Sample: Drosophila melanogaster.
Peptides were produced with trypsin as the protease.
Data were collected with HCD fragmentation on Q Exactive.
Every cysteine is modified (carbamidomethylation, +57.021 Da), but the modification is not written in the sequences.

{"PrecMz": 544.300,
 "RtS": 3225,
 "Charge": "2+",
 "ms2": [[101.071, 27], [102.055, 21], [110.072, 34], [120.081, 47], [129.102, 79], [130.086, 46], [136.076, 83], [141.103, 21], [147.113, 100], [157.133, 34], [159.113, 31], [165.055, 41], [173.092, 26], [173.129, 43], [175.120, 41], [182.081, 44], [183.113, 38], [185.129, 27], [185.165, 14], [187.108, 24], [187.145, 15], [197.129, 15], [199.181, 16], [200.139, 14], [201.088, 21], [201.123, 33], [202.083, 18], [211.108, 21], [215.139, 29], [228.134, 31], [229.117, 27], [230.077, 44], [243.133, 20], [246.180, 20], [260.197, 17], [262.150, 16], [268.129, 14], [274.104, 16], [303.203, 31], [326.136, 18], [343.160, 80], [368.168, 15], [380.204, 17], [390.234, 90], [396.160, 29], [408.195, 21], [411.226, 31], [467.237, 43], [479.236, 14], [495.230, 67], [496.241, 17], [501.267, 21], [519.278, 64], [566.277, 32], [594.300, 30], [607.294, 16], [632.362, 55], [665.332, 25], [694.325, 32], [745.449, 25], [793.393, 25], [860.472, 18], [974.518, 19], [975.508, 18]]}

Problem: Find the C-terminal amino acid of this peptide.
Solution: K, lysine.

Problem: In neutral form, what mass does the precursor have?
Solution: Neutral mass = 2 × (m/z − 1.00728) = 1086.585 Da.

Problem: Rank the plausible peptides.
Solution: INDLIESGVK (fairly high)

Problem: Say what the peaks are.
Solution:
147.113	y1
246.180	y2
303.203	y3
390.234	y4
519.278	y5
632.362	y6
745.449	y7
860.472	y8
974.518	y9
228.134	b2
343.160	b3
129.102	y1-H2O
130.086	y1-NH3
501.267	y5-H2O
211.108	b2-NH3
326.136	b3-NH3
200.139	a2
274.104	int. ESG
102.055	E immonium

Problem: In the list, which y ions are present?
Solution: y1, y2, y3, y4, y5, y6, y7, y8 and y9.

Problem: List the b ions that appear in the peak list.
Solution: b2 and b3.

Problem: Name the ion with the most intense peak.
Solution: The ion y1 accounts for m/z 147.113: the last residue (K), charge 1+.